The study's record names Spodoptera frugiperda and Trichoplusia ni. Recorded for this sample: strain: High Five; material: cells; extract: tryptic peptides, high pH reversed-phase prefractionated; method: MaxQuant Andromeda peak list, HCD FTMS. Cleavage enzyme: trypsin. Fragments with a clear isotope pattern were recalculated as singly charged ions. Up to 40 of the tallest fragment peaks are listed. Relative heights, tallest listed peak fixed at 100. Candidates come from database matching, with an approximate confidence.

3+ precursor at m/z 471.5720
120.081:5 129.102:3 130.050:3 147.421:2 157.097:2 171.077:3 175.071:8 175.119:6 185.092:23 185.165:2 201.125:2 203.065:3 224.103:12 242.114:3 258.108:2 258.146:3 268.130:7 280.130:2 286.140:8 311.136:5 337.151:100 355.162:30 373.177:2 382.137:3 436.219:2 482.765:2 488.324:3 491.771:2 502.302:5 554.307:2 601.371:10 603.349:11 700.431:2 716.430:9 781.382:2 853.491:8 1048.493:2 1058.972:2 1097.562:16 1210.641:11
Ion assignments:
- y1 +R, 175.119
- y4 +VLT, 488.324
- y5 +D, 603.349
- y6 +L, 716.430
- y7 +H, 853.491
- y8^2 +E, 491.771
- y9 +D, 1097.562
- y10 +L, 1210.641
- b2 +DS, 203.065
- y8-18^2, 482.765
- a2, 175.071
- int(DEH), 382.137
Matches:
1. DSLDEHLDVLTR - 0.99
Modified residues: none
Chemical formula: C59H97N17O23
Calculated mass: 1411.6943 Da
Error: -0.1 ppm
Bonds covered: 8 of 11
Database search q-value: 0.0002
Neutral mass: 1411.694 Da
Stretches of unproven order: D1-S2, V9-T11